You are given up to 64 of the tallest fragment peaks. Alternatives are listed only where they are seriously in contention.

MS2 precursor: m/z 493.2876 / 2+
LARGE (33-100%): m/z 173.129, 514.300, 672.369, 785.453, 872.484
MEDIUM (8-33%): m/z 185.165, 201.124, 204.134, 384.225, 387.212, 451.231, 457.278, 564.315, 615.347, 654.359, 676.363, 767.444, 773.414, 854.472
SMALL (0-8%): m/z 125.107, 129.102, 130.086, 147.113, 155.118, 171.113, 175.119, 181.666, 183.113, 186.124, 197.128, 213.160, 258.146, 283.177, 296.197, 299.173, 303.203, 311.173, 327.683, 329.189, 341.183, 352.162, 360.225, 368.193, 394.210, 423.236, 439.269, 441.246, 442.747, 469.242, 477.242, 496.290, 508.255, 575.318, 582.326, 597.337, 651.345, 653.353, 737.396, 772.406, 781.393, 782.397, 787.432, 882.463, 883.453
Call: LSLGTGPGVGK (confidence 0.99)
Modifications: none
Molecular formula: C43H76N12O14
Precursor error: +0.3 ppm
Explained intensity: 73%
Cleavages seen: 10 of 10
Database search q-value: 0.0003
Species: Mycobacterium tuberculosis
Order not shown by the fragments: none
Fragment annotation:
y(8)+: 672.37
y(9)+: 785.45
y(10)+: 872.48
a(2)+: 173.13
y(6)+: 514.30
b(2)+: 201.12
y(5)+: 457.28
y(7)+: 615.35
y(8)-H2O+: 654.36
y(9)-H2O++: 384.23
y(2)+: 204.13
y(10)-H2O+: 854.47
y(9)-H2O+: 767.44
b(3)-H2O+: 296.20
y(8)-H2O++: 327.68
LG internal: 171.11
GPGV internal: 311.17
y(1)-H2O+: 129.10
b(2)-H2O+: 183.11
y(1)-NH3+: 130.09
y(2)-H2O+: 186.12
y(3)+: 303.20
y(1)+: 147.11
y(7)-H2O+: 597.34
y(7)-H2O++: 299.17
y(4)+: 360.23
SLG internal: 258.15

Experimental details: Sample species: Mycobacterium tuberculosis H37Rv. Protein cleavage by trypsin. For these measurements the instrument was Orbitrap Eclipse.